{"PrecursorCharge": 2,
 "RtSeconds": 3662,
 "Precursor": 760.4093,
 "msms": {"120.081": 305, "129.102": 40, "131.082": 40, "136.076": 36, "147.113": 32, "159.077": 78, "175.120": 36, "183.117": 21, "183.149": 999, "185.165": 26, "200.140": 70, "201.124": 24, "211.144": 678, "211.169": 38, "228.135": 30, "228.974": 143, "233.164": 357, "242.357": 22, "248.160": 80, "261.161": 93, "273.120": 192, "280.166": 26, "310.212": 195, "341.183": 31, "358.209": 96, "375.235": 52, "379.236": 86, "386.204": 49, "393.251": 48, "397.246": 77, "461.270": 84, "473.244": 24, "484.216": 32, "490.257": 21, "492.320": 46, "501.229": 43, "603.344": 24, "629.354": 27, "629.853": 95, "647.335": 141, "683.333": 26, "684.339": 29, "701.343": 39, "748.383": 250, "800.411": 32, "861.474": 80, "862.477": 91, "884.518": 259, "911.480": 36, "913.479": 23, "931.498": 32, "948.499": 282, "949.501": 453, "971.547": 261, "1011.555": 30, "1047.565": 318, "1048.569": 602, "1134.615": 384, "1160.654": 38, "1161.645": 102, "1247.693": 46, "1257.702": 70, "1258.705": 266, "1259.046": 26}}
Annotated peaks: 175.120 = y1; 375.235 = y3; 490.257 = y4; 603.344 = y5; 884.518 = y8; 971.547 = y9; 1134.615 = y10; 1247.693 = y11; 159.077 = b2; 273.120 = b3; 386.204 = b4; 358.209 = y3-NH3; 473.244 = y4-NH3; 131.082 = a2; 136.076 = imm. Y
Call: SANIYSPAILDSIR
Confidence: 99%
Mods: none
Theoretical neutral mass: 1518.8042 Da
Precursor mass error: -0.1 ppm
Residues whose order the peaks leave open: S1-A2, P7-I9, S12-I13
Further peaks fit a co-eluting peptide: FIPIVSITGENVTK [z=2] - 147.113 = y1; 248.160 = y2; 261.161 = b2; 461.270 = y4; 647.335 = y6; 748.383 = y7; 948.499 = y9; 1047.565 = y10; 1160.654 = y11; 1257.702 = y12

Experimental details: Enzymatic digestion was performed using trypsin. Note that the data were acquired on Orbitrap Exploris 480 with HCD fragmentation.